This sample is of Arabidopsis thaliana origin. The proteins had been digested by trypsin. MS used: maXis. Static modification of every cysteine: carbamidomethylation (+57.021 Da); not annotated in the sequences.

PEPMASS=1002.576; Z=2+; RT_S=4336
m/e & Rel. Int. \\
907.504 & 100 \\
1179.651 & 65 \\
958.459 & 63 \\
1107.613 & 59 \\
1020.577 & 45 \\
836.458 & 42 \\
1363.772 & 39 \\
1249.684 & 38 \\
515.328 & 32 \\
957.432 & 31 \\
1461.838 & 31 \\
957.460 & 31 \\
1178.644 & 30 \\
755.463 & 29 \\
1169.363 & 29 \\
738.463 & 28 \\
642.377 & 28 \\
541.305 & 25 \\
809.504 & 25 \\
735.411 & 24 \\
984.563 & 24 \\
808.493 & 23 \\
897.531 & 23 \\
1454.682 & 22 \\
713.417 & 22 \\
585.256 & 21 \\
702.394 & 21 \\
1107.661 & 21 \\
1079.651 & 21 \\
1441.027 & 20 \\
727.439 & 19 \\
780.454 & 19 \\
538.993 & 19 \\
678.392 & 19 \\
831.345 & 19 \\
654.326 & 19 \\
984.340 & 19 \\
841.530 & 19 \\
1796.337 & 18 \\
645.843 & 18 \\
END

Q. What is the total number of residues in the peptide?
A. A total of 21 residues.

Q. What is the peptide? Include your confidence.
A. LATSAVVLAASLATGYGLGLR [very high]

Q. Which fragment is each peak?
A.
515.328,y5
642.377,b7
678.392,y6
735.411,y7
755.463,b8
808.493,b9-18
836.458,y8
897.531,b10
907.504,y9
984.563,b11
1020.577,y10
1079.651,b12-18
1107.613,y11
1178.644,y12
1249.684,y13
1461.838,y15